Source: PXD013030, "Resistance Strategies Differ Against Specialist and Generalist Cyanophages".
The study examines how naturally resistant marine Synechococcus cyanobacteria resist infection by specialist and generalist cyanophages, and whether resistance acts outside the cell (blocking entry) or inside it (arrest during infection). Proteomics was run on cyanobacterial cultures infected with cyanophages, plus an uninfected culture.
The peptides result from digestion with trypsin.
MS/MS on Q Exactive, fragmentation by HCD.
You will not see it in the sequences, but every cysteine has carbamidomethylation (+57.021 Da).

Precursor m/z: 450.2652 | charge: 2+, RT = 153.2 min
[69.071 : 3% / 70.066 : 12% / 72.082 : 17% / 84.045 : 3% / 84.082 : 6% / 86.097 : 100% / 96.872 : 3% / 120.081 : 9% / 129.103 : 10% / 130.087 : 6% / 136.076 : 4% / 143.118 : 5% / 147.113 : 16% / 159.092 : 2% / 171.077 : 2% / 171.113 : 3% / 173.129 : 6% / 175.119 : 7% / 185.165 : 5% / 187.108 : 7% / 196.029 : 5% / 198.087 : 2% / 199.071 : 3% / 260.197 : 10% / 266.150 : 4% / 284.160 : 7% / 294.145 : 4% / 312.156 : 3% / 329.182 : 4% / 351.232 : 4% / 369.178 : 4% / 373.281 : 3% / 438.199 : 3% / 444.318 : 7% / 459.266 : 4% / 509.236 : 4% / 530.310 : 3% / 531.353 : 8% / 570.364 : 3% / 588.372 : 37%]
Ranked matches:
* [-17.0265]-QSIGSALLK, 0.99
Modifications: cyclisation to pyroglutamate on the N-terminus
Elemental formula: C40H70N10O13
Calculated mass: 898.5124 Da
Precursor mass error: +3.8 ppm
Explained intensity: 74%
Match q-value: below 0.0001
Measured neutral mass: 898.516 Da
Residues the ladder does not order: Q1-S2
Ion assignments: 84.045 (a1), 84.082 (Imm-K-NH3), 86.097 (Imm-L/I), 129.103 (y1-H2O), 130.087 (y1-NH3), 143.118 (int IG-CO), 147.113 (y1), 171.077 (a2), 171.113 (int IG), 199.071 (b2), 260.197 (y2), 284.160 (a3), 294.145 (b3-H2O), 312.156 (b3), 329.182 (int IGSA), 351.232 (y7²⁺), 369.178 (b4), 373.281 (y3), 438.199 (b5-H2O), 444.318 (y4), 509.236 (b6-H2O), 531.353 (y5), 570.364 (y6-H2O), 588.372 (y6)